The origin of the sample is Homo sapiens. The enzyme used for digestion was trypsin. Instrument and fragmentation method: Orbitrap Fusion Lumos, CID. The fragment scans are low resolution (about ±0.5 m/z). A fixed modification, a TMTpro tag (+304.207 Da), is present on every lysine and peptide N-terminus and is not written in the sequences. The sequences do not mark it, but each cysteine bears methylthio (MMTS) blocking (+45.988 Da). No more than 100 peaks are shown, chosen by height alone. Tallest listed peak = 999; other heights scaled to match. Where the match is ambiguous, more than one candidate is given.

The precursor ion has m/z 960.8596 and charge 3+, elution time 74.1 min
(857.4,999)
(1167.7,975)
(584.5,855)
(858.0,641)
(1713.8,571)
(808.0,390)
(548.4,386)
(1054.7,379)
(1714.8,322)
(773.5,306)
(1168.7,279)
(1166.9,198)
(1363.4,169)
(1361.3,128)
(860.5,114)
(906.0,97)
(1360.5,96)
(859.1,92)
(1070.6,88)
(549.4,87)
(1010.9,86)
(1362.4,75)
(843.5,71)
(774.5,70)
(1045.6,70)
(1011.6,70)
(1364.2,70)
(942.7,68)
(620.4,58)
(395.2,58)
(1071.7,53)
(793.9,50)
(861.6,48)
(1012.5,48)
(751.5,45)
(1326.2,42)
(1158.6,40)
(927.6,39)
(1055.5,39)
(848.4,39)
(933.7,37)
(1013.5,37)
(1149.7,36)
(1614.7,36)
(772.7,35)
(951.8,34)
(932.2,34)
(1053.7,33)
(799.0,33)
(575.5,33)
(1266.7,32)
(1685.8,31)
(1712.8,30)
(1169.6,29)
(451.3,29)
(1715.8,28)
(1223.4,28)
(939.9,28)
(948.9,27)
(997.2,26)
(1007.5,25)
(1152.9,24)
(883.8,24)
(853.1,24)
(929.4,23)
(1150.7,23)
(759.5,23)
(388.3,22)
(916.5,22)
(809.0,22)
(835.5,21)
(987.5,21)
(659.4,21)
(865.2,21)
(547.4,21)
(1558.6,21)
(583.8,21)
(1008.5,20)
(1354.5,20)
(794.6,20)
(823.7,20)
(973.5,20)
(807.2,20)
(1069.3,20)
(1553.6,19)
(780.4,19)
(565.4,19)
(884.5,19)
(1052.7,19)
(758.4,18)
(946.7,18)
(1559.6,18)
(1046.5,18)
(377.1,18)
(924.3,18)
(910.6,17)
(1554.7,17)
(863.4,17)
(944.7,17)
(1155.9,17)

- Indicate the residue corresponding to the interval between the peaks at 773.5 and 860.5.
  The match is serine (S): gap 87.0, residue mass 87.0.

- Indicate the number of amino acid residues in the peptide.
  Length: 20 residues.

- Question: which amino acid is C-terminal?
  K (lysine).

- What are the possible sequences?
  {"MESMNRPYTSLVPPLSPQPK": 0.99}

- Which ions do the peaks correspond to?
  857.4: b12²⁺; 1167.7: y8; 584.5: y8²⁺; 1713.8: b12; 808.0: b11²⁺; 548.4: y2; 1054.7: b16²⁺; 1714.8: b12 iso1; 773.5: y4; 1168.7: y8 iso1; 1166.9: b18²⁺; 860.5: y5; 906.0: b13²⁺; 1070.6: y7; 549.4: y2 iso1; 1010.9: b15²⁺; 843.5: y5-NH3; 774.5: y4 iso1; 1071.7: y7 iso1; 861.6: y5 iso1; 751.5: b10²⁺; 1614.7: b11; 1266.7: y9; 451.3: y1; 1223.4: y19²⁺; 659.4: y3-NH3; 973.5: y6

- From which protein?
  Ras-associated and pleckstrin homology domains-containing protein 1 (RAPH1, Q70E73), residues 595 to 614.